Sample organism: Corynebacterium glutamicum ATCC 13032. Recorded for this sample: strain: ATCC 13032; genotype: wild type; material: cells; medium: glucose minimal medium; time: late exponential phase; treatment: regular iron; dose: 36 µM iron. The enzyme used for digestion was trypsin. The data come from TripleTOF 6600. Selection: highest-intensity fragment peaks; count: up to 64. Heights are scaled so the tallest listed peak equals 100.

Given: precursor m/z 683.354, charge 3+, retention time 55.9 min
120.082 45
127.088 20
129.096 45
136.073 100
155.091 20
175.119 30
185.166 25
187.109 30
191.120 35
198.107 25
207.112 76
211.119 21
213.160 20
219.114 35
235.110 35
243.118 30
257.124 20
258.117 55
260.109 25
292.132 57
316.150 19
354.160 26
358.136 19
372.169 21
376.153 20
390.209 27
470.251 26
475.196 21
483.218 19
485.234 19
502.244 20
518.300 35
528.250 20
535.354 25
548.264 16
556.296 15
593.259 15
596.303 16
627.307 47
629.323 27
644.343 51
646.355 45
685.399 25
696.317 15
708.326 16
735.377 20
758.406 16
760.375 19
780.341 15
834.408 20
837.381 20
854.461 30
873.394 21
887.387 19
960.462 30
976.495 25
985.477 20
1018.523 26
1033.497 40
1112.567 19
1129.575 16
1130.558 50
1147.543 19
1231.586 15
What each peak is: 136.07 is immonium Y, 207.11 is a(2), 292.13 is b(3), 1130.56 is y(12), 646.36 is y(6), 1033.50 is y(11), 518.30 is y(5), 235.11 is b(2), 187.11 is y(3)-NH3^2, 629.32 is y(6)-NH3, 260.11 is internal AGM, 976.50 is y(10), 257.12 is internal QGA, 834.41 is y(8), 760.38 is y(7)-NH3, 1112.57 is y(12)-H2O, 1231.59 is y(13)
Proposed sequence: AYGAEIVLTPGAAGMQGAKDK, highly likely, 90%
Modifications: none
Formula: C89H146N24O29S
Calculated mass: 2047.0408 Da
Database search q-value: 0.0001
From protein: Cysteine synthase (Cgl2562, Q8NML1)
Protein positions: 106-126
Organism: Corynebacterium glutamicum
Neutral mass: 2047.040 Da
Order not fixed by the main ion series: A1-Y2, A4-L8, G14-M15, G17-K21